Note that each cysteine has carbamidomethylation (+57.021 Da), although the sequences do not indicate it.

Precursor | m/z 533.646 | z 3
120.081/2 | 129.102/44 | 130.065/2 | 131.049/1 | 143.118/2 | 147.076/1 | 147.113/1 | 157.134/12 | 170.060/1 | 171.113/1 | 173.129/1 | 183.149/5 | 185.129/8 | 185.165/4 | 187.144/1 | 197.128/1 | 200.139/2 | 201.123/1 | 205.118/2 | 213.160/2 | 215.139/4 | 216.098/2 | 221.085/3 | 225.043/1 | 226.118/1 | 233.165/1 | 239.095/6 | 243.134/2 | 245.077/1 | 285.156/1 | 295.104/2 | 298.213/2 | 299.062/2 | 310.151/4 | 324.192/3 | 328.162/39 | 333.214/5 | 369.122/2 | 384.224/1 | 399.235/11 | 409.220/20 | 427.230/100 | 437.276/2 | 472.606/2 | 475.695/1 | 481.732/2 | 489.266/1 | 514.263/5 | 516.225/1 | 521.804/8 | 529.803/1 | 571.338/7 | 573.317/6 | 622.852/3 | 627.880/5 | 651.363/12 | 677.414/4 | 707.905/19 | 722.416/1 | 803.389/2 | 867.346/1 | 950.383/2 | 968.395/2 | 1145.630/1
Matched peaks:
  147.113 y1
  489.266 y5
  529.803 y11^2
  1145.630 y12
  573.317 y12^2
  622.852 y13^2
  651.363 y14^2
  707.905 y15^2
  185.129 b2
  298.213 b3
  129.102 y1-H2O
  157.134 a2
Peptide matches:
- AILGVSLAASRAAAAEK (90%)
Modified residues: none
Chemical formula: C69H123N21O22
Source protein: Enolase 1 (ENO1, P00924)
Location: 110-126
Cleavage: one end was not made by the enzyme

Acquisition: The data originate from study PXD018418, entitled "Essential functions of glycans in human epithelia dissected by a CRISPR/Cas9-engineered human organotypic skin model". Source species: Homo sapiens. Recorded for this sample: run type: fraction series; strain: N/TERT-1 keratinocytes; material: cells; medium: Keratinocyte Serum-free Medium; extract: Jacalin LWAC O-GalNAc glycopeptide enrichment after neuraminidase; fraction: high pH fraction 4. Protease used: trypsin. Tandem mass spectra were obtained on Orbitrap Fusion Lumos.